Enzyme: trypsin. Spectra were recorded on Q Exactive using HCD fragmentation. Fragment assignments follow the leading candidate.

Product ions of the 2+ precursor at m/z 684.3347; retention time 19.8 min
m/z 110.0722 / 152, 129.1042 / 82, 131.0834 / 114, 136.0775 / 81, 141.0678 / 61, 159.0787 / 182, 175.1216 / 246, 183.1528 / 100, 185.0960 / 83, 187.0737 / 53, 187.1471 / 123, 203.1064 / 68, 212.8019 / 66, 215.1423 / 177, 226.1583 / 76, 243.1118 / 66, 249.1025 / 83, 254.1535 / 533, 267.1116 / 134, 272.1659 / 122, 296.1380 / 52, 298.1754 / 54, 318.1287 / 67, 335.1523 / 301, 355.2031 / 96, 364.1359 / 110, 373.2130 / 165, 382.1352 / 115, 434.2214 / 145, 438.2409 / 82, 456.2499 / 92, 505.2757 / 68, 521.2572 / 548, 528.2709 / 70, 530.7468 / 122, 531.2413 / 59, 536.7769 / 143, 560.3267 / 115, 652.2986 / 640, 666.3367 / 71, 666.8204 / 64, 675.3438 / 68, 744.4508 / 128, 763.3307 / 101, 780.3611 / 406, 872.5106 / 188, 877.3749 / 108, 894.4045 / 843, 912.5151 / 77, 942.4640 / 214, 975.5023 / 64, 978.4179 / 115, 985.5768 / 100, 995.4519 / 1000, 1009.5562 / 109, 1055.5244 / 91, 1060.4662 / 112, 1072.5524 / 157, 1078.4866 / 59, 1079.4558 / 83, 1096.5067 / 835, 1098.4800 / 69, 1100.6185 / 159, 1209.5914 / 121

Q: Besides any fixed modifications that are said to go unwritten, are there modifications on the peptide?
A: Yes. To be listed: carbamidomethylation on C11.

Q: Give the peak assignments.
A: y8 = 995.4519, y7 = 894.4045, y9 = 1096.5067, y5 = 652.2986, y4 = 521.2572, b3-H2O = 254.1535, y6 = 780.3611, y2 = 335.1523, y1 = 175.1216, b2 = 159.0787, int(TL) = 215.1423, b4 = 373.2130, y3 = 434.2214, int(TL-CO) = 187.1471, b3 = 272.1659, y10 = 1209.5914, y8-NH3 = 978.4179, a2 = 131.0834, y7-NH3 = 877.3749, y6-NH3 = 763.3307, b4-H2O = 355.2031, b5-H2O = 456.2499, int(TT-H2O) = 185.0960, int(TT) = 203.1064, y2-NH3 = 318.1287, int(NQ) = 243.1118, b2-H2O = 141.0678, y9-H2O = 1078.4866

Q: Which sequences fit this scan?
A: GTLTTNQMSVC(cam)R, 0.99

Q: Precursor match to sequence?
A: Calculation gives m/z 684.3239, hence an error of +15.7 ppm.

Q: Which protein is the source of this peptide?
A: Sarcoplasmic/endoplasmic reticulum calcium ATPase 2 (ATP2A2, P16615), residues 354 to 365; the same sequence is also encoded elsewhere (other genes: 1).

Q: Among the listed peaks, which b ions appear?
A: b2, b3 and b4.